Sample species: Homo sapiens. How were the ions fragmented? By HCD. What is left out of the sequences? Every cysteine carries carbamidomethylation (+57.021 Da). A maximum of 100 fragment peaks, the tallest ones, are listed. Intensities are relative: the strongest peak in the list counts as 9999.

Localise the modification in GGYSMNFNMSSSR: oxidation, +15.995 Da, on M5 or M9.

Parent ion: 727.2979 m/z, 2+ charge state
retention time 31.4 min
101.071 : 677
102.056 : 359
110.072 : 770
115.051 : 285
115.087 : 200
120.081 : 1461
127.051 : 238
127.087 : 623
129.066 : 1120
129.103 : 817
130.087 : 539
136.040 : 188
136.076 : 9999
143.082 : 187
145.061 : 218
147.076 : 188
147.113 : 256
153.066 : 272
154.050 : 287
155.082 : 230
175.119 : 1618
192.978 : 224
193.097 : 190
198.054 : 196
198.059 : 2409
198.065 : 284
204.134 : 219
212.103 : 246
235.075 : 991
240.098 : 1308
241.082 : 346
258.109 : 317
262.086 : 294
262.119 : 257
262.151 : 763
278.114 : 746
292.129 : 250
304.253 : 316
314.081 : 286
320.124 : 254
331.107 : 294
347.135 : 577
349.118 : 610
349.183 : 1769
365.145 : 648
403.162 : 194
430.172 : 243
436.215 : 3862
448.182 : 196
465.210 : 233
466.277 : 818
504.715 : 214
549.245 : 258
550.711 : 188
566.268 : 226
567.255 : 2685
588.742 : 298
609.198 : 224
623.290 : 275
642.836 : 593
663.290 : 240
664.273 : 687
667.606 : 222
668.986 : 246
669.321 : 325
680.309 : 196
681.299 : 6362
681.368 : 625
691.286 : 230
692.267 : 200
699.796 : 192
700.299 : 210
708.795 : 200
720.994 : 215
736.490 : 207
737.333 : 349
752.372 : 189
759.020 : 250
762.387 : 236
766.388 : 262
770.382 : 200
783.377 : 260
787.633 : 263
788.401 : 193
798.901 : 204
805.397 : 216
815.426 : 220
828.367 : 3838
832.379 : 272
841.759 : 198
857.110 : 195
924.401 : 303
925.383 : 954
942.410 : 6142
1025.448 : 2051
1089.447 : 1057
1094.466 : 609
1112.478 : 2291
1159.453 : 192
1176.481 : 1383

The signal assigned to y6 at 681.299, y7 at 828.367 and y8 at 942.410 is compatible with M5 and not with M9. The modification resides on M5; written in full, GGYSM[Oxidation]NFNMSSSR.

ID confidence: 0.99
Identified fragments: b2 = 115.051, immonium F = 120.081, immonium Y = 136.076, y1 = 175.119, internal SM[Oxidation] = 235.075, internal M[Oxidation]N = 262.086, internal NF = 262.119, y2 = 262.151, b3 = 278.114, internal SM[Oxidation]N-18 = 331.107, b4-18 = 347.135, internal SM[Oxidation]N = 349.118, y3 = 349.183, b4 = 365.145, y4 = 436.215, b5-64 = 448.182, y5-18 = 549.245, y5 = 567.255, y10^2 = 588.742, b6-17 = 609.198, y6-18 = 663.290, y6-17 = 664.273, y6 = 681.299, y7 = 828.367, y8-18 = 924.401, y8-17 = 925.383, y8 = 942.410, y9-64 = 1025.448, y9 = 1089.447, y10-64 = 1112.478, y10-17 = 1159.453, y10 = 1176.481